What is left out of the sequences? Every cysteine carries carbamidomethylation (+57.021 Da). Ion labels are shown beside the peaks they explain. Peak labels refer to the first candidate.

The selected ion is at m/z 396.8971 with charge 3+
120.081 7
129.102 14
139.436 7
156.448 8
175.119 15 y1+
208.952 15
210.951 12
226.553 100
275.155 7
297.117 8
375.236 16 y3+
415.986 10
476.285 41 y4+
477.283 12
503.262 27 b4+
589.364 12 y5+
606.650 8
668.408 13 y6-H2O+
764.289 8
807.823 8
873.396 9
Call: KCTLPLTSIR, firm
Modified residues: only the fixed ones
Chemical formula: C51H93N15O15S
Error: -0.1 ppm
Cleavages seen: 5 of 9
Stretches of unproven order: K1-L4, S8-I9

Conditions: Sample conditions: organism: Fervidobacterium sp; strain: DSM 21710; genome: CP126500. The enzyme used for digestion was trypsin. Note that the instrument was Orbitrap Exploris 480.